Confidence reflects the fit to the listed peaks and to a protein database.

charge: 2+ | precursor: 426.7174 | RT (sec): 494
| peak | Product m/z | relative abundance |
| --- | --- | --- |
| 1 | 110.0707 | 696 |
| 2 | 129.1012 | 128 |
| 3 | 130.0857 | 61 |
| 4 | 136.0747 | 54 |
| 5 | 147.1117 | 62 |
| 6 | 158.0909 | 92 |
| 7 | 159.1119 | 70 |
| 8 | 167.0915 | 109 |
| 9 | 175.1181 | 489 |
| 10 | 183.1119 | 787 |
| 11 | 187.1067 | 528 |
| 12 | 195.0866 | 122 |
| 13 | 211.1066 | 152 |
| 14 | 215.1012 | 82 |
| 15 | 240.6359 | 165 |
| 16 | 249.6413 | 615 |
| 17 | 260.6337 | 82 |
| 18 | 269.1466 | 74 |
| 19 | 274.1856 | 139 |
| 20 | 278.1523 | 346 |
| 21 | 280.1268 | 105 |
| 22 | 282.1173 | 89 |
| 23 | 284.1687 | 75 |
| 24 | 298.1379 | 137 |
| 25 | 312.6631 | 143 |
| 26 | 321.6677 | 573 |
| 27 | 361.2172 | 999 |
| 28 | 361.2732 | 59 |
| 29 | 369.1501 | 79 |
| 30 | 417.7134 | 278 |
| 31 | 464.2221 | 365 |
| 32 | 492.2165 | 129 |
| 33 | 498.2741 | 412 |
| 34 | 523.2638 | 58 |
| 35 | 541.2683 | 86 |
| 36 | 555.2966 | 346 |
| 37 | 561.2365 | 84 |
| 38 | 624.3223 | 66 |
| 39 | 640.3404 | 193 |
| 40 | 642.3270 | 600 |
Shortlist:
- (pyro)-EVSGHSVR, 75%
Interpreted peaks: 175.1181: y1 | 274.1856: y2 | 361.2172: y3 | 498.2741: y4 | 249.6413: y4^2 | 555.2966: y5 | 278.1523: y5^2 | 642.3270: y6 | 321.6677: y6^2 | 211.1066: b2 | 298.1379: b3 | 492.2165: b5 | 158.0909: y1-NH3 | 240.6359: y4-H2O^2 | 269.1466: y5-H2O^2 | 624.3223: y6-H2O | 312.6631: y6-H2O^2 | 280.1268: b3-H2O | 561.2365: b6-H2O | 183.1119: a2 | 464.2221: a5 | 417.7134: prec-H2O^2 | 159.1119: int(VS-CO) | 167.0915: int(GH-CO) | 187.1067: int(VS) | 195.0866: int(GH) | 282.1173: int(SGH) | 369.1501: int(SGHS) | 110.0707: imm. H

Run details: Organism(s): Homo sapiens. The sample: strain: A549; material: cell lysate immunoprecipitate; extract: anti-FLAG immunoprecipitation. Digestion protease: trypsin. MS/MS on Orbitrap Exploris 480, fragmentation by HCD.